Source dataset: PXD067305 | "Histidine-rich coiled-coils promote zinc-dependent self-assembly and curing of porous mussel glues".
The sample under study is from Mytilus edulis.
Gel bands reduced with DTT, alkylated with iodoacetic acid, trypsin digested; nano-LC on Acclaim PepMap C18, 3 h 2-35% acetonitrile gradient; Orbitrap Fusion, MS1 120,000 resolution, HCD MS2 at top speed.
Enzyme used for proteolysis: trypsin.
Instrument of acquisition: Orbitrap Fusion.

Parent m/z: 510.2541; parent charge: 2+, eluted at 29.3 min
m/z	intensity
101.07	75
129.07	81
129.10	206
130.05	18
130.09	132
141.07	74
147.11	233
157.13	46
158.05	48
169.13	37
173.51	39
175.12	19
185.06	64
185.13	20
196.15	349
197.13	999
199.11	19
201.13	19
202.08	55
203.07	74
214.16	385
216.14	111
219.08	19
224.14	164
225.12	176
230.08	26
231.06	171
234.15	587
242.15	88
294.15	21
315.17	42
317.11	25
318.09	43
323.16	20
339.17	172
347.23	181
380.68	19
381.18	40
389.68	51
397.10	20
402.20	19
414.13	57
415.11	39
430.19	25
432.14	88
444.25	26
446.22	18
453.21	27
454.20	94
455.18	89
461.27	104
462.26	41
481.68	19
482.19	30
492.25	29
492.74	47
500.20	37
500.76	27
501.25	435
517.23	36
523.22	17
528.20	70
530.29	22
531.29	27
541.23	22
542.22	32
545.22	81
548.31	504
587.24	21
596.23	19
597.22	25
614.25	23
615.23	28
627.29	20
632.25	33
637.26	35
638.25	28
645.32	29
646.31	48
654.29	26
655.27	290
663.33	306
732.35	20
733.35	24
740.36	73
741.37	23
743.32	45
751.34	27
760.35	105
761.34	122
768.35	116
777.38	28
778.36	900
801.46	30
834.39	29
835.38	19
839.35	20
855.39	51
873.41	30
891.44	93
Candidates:
#1 QLN[+0.9840]DSNLSK [0.99]
PTMs: deamidation on N3
Theoretical neutral mass: 1018.4931 Da
Precursor mass error: +0.5 ppm
Matched intensity: 68%
Backbone bonds with an ion: 8 of 8
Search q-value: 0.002
Organism: Mytilus edulis
Residues whose order the peaks leave open: none
Marked peaks: 778.36 is y7, 234.15 is y2, 548.31 is y5, 501.25 is precursor-H2O 2+, 214.16 is a2, 663.33 is y6, 655.27 is b6-H2O, 147.11 is y1, 129.10 is y1-H2O, 347.23 is y3, 225.12 is b2-NH3, 339.17 is b3-H2O, 231.06 is N[+0.9840]D internal, 224.14 is b2-H2O, 130.09 is y1-NH3, 761.34 is y7-NH3, 768.35 is b7-H2O, 216.14 is y2-H2O, 760.35 is y7-H2O, 461.27 is y4, 454.20 is b4-H2O, 891.44 is y8, 455.18 is b4-NH3, 432.14 is N[+0.9840]DSN internal, 242.15 is b2, 101.07 is a1, 203.07 is DS internal, 185.06 is DS-H2O internal, 202.08 is SN internal, 855.39 is b8-H2O, 389.68 is y7 2+, 646.31 is y6-NH3, 318.09 is N[+0.9840]DS internal, 315.17 is SNL internal, 645.32 is y6-H2O, 444.25 is y4-NH3, 317.11 is DSN internal, 430.19 is DSNL internal, 530.29 is y5-H2O, 541.23 is b5-H2O, 323.16 is y6-H2O 2+, 402.20 is SNLS internal, 201.13 is LS internal, 380.68 is y7-H2O 2+, 446.22 is y8 2+